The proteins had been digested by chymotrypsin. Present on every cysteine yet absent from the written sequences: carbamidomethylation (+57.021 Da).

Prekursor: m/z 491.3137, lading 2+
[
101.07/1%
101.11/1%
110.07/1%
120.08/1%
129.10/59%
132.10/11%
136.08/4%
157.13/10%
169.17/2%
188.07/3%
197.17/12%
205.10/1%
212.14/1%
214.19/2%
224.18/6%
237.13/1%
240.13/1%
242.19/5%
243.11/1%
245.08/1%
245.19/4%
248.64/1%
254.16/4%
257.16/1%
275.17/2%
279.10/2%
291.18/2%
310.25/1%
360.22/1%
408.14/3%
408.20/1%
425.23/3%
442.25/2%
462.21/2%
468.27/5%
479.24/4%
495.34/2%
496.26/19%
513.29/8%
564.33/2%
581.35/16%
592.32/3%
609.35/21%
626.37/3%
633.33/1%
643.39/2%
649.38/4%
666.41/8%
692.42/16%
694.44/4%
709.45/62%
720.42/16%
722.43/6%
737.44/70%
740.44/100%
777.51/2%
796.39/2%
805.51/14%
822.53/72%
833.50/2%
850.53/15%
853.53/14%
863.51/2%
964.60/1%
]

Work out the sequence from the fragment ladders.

Neutral precursor mass: 980.613 Da, from m/z 491.3137 at charge 2+.

y fragments, read from the C-terminus, starting with one water and one proton (19.018):
y1 132.10: +113.08 = L/I
y2 245.19: +113.09 = L/I
y(n) 643.39: +398.20 = a stretch that the mass alone does not identify
y(n) 740.44: +97.05 = P
y(n) 853.53: +113.09 = L/I
From the last y ion up to MH+: 128.09 = K

b ions, from the N-terminus, starting at a proton (1.007):
b2 242.19: +241.18 = a gap that could be K + L/I
b4 495.34: +253.15 = a gap that could be P + R
b6 666.41: +171.07 = a gap that could be G + N
b7 737.44: +71.03 = A
b8 850.53: +113.09 = L/I
Step from the final b ion to the whole peptide (MH+ - H2O): 113.08 = L/I

b 495.34 plus y 643.39 differs from the neutral mass plus two protons by 156.10 = R

The steps fix KLPR(171.07 Da)ALL, where a mass stands for residues that they leave open. L = Leu or Ile.

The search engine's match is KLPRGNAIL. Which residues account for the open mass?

Gap 171.07 -> GN (171.064)
Its calculated mass is 980.613 Da, and the precursor gives 980.613.

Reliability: 99%
Peak identities: {"740.44": "y7", "822.53": "a8", "737.44": "b7", "709.45": "a7", "609.35": "int PRGNAI", "496.26": "int PRGNA", "720.42": "b7-NH3", "850.53": "b8", "853.53": "y8", "132.10": "y1", "666.41": "b6", "224.18": "b2-H2O", "242.19": "b2", "649.38": "b6-NH3", "254.16": "int PR", "245.19": "y2", "425.23": "int PRGN", "214.19": "a2", "495.34": "b4", "643.39": "y6", "833.50": "b8-NH3", "360.22": "b7-H2O++", "101.11": "a1", "243.11": "int GNA"}